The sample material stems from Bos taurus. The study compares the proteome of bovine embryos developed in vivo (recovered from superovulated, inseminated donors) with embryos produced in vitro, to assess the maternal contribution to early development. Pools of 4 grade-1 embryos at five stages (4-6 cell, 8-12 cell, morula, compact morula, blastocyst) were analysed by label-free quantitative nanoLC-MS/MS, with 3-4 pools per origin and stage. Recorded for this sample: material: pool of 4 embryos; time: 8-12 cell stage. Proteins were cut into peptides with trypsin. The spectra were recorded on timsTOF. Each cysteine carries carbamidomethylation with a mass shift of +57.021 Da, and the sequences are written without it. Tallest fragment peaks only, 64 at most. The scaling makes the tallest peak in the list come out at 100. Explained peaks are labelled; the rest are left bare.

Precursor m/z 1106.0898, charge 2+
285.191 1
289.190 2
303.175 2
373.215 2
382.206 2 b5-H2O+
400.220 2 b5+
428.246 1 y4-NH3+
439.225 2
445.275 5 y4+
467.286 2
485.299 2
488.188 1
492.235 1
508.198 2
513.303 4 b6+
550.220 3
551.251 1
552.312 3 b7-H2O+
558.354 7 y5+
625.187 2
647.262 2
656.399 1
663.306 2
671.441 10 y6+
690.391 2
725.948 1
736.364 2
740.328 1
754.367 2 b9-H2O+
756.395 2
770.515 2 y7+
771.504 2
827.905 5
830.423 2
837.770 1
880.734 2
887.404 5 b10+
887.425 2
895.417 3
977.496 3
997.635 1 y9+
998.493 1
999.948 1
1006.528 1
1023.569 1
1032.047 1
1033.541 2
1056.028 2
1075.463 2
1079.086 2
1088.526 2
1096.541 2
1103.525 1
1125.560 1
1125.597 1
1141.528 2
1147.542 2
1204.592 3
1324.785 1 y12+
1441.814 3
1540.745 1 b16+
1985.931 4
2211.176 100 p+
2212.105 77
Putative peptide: LGAASLGSDDPETQVVLINAIK
Match confidence: 90%
Mods: none
Theoretical neutral mass: 2210.1794 Da
Error: -6.5 ppm
Share of listed intensity explained: 46%
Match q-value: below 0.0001
Stretches of unproven order: L1-S5, G7-D10, P11-T13, Q14-V15, N19-K22